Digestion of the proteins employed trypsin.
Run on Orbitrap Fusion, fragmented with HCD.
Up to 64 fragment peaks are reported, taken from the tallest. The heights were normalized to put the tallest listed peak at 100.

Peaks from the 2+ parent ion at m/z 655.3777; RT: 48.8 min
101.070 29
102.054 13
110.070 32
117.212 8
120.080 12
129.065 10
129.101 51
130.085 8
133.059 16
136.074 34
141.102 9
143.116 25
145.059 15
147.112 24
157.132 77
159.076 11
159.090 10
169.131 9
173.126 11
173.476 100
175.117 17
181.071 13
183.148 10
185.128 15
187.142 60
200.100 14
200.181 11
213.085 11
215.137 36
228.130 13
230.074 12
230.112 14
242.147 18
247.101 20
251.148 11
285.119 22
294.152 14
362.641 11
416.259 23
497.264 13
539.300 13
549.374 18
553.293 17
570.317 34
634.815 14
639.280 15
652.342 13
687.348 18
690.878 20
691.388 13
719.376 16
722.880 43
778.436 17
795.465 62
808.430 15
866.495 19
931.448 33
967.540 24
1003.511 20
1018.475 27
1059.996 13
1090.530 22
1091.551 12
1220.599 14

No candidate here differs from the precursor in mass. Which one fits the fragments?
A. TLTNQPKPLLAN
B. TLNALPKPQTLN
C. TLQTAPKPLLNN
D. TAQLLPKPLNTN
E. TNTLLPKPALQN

The answer is C, TLQTAPKPLLNN. How many b and y ions does each candidate match? 2 for A, 2 for B, 7 for C, 1 for D and 1 for E.

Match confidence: firm, 99%
Fragment matches:
101.07  Imm-Q
133.06  y(1)+
187.14  a(2)+
215.14  b(2)+
230.07  y(2)-NH3+
247.10  y(2)+
497.26  b(5)-H2O+
539.30  y(10)-H2O++
549.37  PKPLL internal
553.29  y(5)-NH3+
570.32  y(5)+
778.44  y(7)-NH3+
795.47  y(7)+
866.50  y(8)+
967.54  y(9)+